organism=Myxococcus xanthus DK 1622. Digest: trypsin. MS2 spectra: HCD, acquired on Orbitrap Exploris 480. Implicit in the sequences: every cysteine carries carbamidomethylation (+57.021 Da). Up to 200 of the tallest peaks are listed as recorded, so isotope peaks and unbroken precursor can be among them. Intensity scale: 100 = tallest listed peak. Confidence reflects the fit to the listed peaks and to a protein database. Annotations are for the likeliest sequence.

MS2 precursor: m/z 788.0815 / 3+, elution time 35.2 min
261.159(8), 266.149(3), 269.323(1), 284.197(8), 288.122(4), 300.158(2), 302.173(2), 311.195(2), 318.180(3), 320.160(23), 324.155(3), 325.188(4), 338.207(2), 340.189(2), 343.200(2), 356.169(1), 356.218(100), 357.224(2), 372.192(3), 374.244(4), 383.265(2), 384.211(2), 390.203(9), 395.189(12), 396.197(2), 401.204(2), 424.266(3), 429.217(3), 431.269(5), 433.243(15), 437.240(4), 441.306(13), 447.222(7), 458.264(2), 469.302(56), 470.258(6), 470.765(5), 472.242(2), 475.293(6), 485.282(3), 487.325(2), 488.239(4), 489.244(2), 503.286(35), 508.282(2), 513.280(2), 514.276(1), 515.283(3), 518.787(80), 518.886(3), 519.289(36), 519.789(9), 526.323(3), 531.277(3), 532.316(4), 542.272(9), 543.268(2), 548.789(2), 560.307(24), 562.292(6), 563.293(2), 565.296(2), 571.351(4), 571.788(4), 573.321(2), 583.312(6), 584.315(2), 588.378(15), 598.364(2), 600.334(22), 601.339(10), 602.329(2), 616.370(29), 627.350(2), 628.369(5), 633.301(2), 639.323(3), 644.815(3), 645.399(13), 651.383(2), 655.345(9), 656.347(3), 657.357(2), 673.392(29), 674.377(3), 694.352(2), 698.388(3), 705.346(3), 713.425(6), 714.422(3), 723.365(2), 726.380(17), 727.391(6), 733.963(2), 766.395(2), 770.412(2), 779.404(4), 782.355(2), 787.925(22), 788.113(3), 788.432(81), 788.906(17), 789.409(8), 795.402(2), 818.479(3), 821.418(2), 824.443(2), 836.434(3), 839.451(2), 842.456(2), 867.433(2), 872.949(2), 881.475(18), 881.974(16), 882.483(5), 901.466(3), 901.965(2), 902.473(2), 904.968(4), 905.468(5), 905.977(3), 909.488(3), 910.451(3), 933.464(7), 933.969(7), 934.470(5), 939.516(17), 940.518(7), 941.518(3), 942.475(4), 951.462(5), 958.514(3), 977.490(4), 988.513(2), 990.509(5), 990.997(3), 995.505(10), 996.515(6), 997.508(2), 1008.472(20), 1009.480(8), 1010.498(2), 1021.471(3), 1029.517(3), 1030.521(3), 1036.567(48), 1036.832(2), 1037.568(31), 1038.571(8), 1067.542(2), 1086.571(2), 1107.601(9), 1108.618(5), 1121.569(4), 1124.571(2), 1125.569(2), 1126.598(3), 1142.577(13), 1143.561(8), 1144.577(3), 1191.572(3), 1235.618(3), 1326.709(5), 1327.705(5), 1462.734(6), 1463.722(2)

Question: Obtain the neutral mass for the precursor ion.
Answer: From (m/z − 1.00728) × 3 we get 2361.223 Da.

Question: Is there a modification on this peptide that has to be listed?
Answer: None to report.

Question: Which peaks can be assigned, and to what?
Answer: 503.29 [y5] | 600.33 [y6 +P] | 713.43 [y7 +L] | 842.46 [y8 +E] | 939.52 [y9 +P] | 470.26 [y9^2+] | 1036.57 [y10 +P] | 518.79 [y10^2+] | 1107.60 [y11 +A] | 881.48 [y17^2+] | 302.17 [b3 +SLT] | 488.24 [b5 +GE] | 995.51 [b10] | 1142.58 [b11 +F] | 1326.71 [b13 +IA] | 824.44 [y8-H2O] | 602.33 [y12-NH3^2+] | 872.95 [y17-NH3^2+] | 583.31 [b6-H2O] | 977.49 [b10-H2O] | 1124.57 [b11-H2O] | 266.15 [int(PPA)] | 288.12 [int(TGE)] | 300.16 [int(GEL)] | 324.16 [int(PPE)] | 340.19 [int(ELP)] | 372.19 [int(EFI-H2O)] | 390.20 [int(EFI)] | 395.19 [int(PPAE)] | 401.20 [int(LTGE)] | 437.24 [int(ELPP)] | 655.35 [int(PPAEFI)] | 396.20 [int(PPAE) isotope] | 489.24 [b5 isotope] | 519.29 [y10^2+ isotope] | 519.79 [y10^2+ 2nd isotope] | 584.32 [b6-H2O isotope] | 601.34 [y6 isotope] | 656.35 [int(PPAEFI) isotope] | 714.42 [y7 isotope] | 881.97 [y17^2+ isotope] | 882.48 [y17^2+ 2nd isotope] | 940.52 [y9 isotope] | 941.52 [y9 2nd isotope] | 996.52 [b10 isotope] | 1037.57 [y10 isotope] | 1038.57 [y10 2nd isotope] | 1125.57 [b11-H2O isotope] | 1327.71 [b13 isotope]

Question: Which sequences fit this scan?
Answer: SLTGELPPAEFIAPPELPPSTAK
Probability: 0.90

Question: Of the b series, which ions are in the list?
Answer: b3, b5, b10, b11 and b13.